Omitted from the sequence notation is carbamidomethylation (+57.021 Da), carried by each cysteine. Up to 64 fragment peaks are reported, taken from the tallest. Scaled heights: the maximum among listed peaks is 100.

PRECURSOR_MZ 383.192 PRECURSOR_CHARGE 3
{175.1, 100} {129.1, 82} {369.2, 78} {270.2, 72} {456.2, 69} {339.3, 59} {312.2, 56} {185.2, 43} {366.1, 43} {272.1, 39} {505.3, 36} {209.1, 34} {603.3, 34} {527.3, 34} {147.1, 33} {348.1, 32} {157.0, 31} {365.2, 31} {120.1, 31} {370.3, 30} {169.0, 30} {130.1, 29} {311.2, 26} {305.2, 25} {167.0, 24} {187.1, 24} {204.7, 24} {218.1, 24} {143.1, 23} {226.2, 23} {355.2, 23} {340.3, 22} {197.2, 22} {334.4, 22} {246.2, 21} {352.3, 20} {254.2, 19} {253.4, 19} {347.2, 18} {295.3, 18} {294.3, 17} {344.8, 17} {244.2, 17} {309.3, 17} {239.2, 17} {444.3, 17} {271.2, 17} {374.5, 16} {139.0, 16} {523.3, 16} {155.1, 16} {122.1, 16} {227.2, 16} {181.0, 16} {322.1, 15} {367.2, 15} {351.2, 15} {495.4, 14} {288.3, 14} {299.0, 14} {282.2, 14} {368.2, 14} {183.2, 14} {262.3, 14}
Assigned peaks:
m/z 175.1: y(1)
m/z 272.1: y(2)
m/z 369.2: y(3)
m/z 185.2: y(3)++
m/z 456.2: y(4)
m/z 527.3: y(5)
m/z 270.2: b(2)
m/z 311.2: b(5)++
m/z 157.0: y(1)-H2O
m/z 351.2: y(3)-H2O
m/z 523.3: b(5)-H3PO4
m/z 262.3: b(5)-H3PO4++
m/z 129.1: a(1)
First choice: RLS(ph)PSASPPR
Confidence: 0.85
Could also be: RLSPS(ph)ASPPR, probability 0.15
Localization is not certain.
Modifications: phosphorylation on S3 | Elemental formula: C45H79N16O17P | Calculated mass: 1146.5547 Da | Observed mass: 1146.554 Da | Residues whose order the peaks leave open: R1-L2, S3-S5

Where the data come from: Sample source (organism): Homo sapiens. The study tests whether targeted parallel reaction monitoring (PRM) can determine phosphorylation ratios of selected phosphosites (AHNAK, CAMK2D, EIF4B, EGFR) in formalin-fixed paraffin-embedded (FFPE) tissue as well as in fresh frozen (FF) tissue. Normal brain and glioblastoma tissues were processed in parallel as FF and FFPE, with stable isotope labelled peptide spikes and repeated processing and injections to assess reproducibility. Sample details: material: formalin-fixed paraffin-embedded brain tissue; clinical group: normal brain. For these measurements the instrument was Orbitrap Fusion Lumos. Fragment masses are of low resolution, good to about 0.5 m/z.